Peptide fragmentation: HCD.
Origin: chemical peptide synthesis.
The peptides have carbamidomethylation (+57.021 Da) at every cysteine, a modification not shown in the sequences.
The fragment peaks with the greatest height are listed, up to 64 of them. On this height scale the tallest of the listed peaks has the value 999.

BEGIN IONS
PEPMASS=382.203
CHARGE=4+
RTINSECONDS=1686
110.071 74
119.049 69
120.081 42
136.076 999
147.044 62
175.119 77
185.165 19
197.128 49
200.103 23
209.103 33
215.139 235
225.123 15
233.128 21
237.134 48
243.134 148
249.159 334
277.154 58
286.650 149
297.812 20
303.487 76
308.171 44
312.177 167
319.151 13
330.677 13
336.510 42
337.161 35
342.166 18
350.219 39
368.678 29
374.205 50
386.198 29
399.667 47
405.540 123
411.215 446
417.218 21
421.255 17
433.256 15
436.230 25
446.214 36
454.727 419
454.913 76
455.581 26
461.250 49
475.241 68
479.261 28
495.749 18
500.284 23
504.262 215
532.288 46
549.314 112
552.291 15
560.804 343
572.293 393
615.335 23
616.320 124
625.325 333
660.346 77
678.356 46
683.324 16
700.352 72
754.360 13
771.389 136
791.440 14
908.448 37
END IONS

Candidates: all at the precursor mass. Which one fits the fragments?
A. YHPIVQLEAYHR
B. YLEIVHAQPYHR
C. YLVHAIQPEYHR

B

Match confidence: near certain, 99%
Assignments: imm H = 110.071, imm Y = 136.076, y1 = 175.119, AQ internal = 200.103, HA internal = 209.103, LE-28 internal = 215.139, LE-18 internal = 225.123, VH internal = 237.134, LE internal = 243.134, a2 = 249.159, b2 = 277.154, y4^2 = 286.650, y7^3 = 303.487, VHA internal = 308.171, y2 = 312.177, y8^3 = 336.510, HAQ internal = 337.161, y5-17^2 = 342.166, IVH internal = 350.219, y9^3 = 374.205, y6^2 = 386.198, y10^3 = 417.218, IVHA internal = 421.255, VHAQ internal = 436.230, y7-17^2 = 446.214, y7^2 = 454.727, y11^3 = 454.913, y3 = 475.241, EIVH internal = 479.261, y8-17^2 = 495.749, y8^2 = 504.262, y9-17^2 = 552.291, y9^2 = 560.804, y4 = 572.293, y10-18^2 = 616.320, y10^2 = 625.325, y5-17 = 683.324, y5 = 700.352, y6-17 = 754.360, y6 = 771.389, y7 = 908.448